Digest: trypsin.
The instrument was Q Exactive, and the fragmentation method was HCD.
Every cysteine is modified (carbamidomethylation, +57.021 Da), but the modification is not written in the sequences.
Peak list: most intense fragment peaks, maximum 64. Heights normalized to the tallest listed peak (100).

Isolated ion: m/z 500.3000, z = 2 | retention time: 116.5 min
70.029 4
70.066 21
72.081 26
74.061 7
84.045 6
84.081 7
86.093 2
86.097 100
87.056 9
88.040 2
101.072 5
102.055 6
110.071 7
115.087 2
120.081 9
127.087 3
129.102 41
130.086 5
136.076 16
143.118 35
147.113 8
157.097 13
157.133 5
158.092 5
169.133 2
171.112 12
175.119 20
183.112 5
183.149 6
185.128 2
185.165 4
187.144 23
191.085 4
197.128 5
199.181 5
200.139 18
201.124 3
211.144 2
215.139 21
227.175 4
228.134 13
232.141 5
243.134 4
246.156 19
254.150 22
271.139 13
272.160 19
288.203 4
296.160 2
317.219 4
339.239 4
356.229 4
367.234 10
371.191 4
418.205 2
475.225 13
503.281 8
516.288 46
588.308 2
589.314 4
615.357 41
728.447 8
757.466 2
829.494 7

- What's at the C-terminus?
  R = arginine.

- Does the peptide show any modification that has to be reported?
  Nope.

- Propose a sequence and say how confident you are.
  GITLVGNLGR
Confidence in the match: 99%

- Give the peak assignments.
  175.119  y1
232.141  y2
516.288  y5
615.357  y6
728.447  y7
829.494  y8
171.112  b2
272.160  b3
158.092  y1-NH3
254.150  b3-H2O
367.234  b4-H2O
143.118  a2
129.102  internal VG-CO
157.097  internal VG
187.144  internal IT-CO
197.128  internal IT-H2O
200.139  internal NL-CO
215.139  internal IT
228.134  internal NL
271.139  internal VGN
72.081  imm(V)
74.061  imm(T)
86.097  imm(L/I)
87.056  imm(N)

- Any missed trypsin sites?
  The peptide contains none.

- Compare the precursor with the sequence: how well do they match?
  The calculated m/z is 500.3009, so the error is -1.8 ppm.